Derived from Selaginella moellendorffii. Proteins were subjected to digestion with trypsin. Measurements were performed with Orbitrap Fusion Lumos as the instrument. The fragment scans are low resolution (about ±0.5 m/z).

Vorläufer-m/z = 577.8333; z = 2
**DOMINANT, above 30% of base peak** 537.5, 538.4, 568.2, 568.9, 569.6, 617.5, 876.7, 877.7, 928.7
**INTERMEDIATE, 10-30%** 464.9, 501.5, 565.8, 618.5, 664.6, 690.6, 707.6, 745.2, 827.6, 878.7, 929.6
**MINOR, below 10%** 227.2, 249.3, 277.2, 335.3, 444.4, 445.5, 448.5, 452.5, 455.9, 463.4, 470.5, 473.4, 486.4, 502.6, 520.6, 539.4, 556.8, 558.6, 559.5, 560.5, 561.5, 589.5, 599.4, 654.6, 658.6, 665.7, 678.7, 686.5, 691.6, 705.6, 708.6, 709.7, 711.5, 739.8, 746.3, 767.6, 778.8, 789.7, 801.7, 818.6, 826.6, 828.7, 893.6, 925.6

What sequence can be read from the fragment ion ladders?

From precursor m/z 577.8333 and charge 2+, the neutral mass comes to 1153.652 Da.

Reading from the C-terminal end, the y series starts at water plus a proton (19.018):
y? 444.4: +425.4 = a gap (residues unknown)
y? 501.5: +57.1 = G
y? 664.6: +163.1 = Y
y? 827.6: +163.0 = Y
y? 928.7: +101.1 = T
Subtracting the last y ion from MH+: 226.0 = a gap, perhaps E + P, or L/I + L/I

b series | from N-terminus | start H+ (1.007):
b? 654.6: +653.6 = a gap (residues unknown)
b? 711.5: +56.9 = G
From the final b ion to the whole peptide (MH+ minus water): 425.1 = a gap (residues unknown)

Partial sequence: <gap 226.0>TYYG<gap 425.4>.

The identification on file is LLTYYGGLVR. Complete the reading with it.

LL accounts for the 226.0 gap (calc. 226.168).
GLVR accounts for the 425.4 gap (calc. 425.275).
Whole peptide: calculated 1153.650 Da, measured 1153.652.

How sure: 95%
Peak identities: 444.4 (y4); 463.4 (a4); 464.9 (y8^2+); 473.4 (b4-H2O); 501.5 (y5); 502.6 (y5 iso1); 568.9 (parent-H2O^2+); 654.6 (b5); 664.6 (y6); 665.7 (y6 iso1); 711.5 (b6); 827.6 (y7); 828.7 (y7 iso1); 928.7 (y8); 929.6 (y8 iso1)